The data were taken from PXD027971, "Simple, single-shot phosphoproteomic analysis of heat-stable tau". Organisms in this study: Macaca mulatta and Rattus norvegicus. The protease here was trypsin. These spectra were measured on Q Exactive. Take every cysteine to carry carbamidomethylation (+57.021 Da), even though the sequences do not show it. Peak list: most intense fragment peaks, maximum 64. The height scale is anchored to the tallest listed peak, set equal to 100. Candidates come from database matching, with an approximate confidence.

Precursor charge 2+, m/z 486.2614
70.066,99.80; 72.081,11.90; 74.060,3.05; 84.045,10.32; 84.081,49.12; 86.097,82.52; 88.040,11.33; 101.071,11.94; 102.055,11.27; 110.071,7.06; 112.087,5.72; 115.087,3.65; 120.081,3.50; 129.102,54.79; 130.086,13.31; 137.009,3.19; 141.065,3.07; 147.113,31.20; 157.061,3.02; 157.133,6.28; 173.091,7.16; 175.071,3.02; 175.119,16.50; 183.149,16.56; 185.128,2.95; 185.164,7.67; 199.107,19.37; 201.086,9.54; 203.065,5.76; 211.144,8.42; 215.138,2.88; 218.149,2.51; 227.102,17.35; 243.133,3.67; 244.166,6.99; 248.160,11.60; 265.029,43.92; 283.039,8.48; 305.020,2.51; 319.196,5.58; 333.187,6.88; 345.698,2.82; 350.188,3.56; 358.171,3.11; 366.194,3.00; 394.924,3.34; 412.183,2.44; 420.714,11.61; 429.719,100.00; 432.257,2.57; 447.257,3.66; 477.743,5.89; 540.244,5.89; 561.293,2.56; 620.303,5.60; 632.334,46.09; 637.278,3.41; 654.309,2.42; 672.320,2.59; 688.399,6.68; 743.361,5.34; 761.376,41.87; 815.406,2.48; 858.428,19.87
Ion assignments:
147.113 → y1 +K
248.160 → y2 +T
319.196 → y3 +A
447.257 → y4 +Q
632.334 → y6 +GQ
761.376 → y7 +E
858.428 → y8 +P
429.719 → y8++
211.144 → b2 +LP
129.102 → y1-H2O
130.086 → y1-NH3
743.361 → y7-H2O
420.714 → y8-H2O++
183.149 → a2
477.743 → prec-NH3++
173.091 → internal AT
199.107 → internal PE-CO
227.102 → internal PE
412.183 → internal PEGQ
540.244 → internal PEGQQ
70.066 → P immonium
74.060 → T immonium
84.045 → E-H2O immonium
84.081 → K-NH3 immonium
86.097 → L/I immonium
101.071 → Q immonium
102.055 → E immonium
Call: LPEGQQATK 99%
Formula: C41H70N12O15
Calculated mass: 970.5084 Da
Matched intensity: 75%
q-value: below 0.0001
Residues whose order the peaks leave open: G4-Q5